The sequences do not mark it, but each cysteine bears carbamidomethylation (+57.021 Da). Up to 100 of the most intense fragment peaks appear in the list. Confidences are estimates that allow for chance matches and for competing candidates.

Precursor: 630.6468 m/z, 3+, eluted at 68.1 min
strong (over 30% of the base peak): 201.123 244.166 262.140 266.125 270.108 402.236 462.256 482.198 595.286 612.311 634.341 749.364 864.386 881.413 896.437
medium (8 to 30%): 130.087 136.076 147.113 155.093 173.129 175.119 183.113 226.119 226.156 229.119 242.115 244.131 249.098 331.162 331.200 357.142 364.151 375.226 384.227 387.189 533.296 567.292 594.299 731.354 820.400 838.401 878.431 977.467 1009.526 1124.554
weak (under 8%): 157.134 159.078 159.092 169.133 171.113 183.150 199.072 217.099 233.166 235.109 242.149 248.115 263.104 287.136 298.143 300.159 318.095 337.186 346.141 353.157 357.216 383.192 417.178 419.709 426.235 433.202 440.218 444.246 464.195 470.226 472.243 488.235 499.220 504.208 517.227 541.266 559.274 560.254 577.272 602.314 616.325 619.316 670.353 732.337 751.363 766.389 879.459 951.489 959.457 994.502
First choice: HQSELK[Carbamyl]DIFDTASIDK
Est. probability: 0.90
Mods: carbamylation on K6
Elemental formula: C81H128N22O30
Calculated mass: 1888.9167 Da
Precursor error: +1.0 ppm
Matched intensity: 63%
Backbone bonds with an ion: 14 of 15
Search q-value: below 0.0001
Protein: Reelin (DPMN_131701, A0A9D4FR46)
Taxon: Dreissena polymorpha
Precursor neutral mass: 1888.919 Da
Order not fixed by the main ion series: H1-Q2
Labelled peaks:
* 147.113 = y1+
* 262.140 = y2+
* 375.226 = y3+
* 462.256 = y4+
* 533.296 = y5+
* 634.341 = y6+
* 749.364 = y7+
* 896.437 = y8+
* 1009.526 = y9+
* 1124.554 = y10+
* 266.125 = b2+
* 353.157 = b3+
* 482.198 = b4+
* 595.286 = b5+
* 298.143 = b5++
* 766.389 = b6+
* 881.413 = b7+
* 994.502 = b8+
* 130.087 = y1-NH3+
* 244.131 = y2-H2O+
* 357.216 = y3-H2O+
* 444.246 = y4-H2O+
* 616.325 = y6-H2O+
* 731.354 = y7-H2O+
* 732.337 = y7-NH3+
* 878.431 = y8-H2O+
* 248.115 = b2-H2O+
* 249.098 = b2-NH3+
* 464.195 = b4-H2O+
* 577.272 = b5-H2O+
* 864.386 = b7-NH3+
* 977.467 = b8-NH3+
* 567.292 = a5+
* 159.078 = internal AS
* 173.129 = internal SI-CO
* 183.113 = internal SI-H2O
* 201.123 = internal SI
* 229.119 = internal DI
* 235.109 = internal FD-CO
* 263.104 = internal FD
* 287.136 = internal K[Carbamyl]D
* 346.141 = internal FDT-H2O
* 364.151 = internal FDT
* 387.189 = internal ASID

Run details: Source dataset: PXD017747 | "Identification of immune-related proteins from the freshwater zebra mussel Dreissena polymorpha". Species sampled: Dreissena polymorpha. Enzymatic digestion was performed using trypsin. The mass spectrometer was Q Exactive HF.